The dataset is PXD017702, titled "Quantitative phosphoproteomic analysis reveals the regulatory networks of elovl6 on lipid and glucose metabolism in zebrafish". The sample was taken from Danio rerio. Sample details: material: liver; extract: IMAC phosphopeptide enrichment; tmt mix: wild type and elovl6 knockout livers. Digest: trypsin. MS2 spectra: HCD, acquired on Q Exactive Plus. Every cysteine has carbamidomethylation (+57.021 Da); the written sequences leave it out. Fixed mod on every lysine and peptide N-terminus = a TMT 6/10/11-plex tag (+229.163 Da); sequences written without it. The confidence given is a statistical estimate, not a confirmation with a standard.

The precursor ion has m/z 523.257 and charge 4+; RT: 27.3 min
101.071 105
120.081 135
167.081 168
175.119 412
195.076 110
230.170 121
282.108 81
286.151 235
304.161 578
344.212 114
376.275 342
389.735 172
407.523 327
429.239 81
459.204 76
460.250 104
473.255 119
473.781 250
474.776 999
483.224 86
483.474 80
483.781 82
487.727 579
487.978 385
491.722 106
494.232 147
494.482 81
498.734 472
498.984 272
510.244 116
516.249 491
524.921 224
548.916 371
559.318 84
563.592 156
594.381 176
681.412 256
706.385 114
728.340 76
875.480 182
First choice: RTS[+79.9663]MGGTQQQFVEGVR (tentative, 45%); RTSMGGT[+79.9663]QQQFVEGVR (doubtful, 30%); RT[+79.9663]SMGGTQQQFVEGVR (doubtful, 15%)
Interpreted peaks (first sequence):
mz,ion
101.07,imm Q
120.08,imm F
175.12,y1
230.17,tag ion
460.25,y4
491.72,b7-H2O^2+
559.32,y5
706.39,y6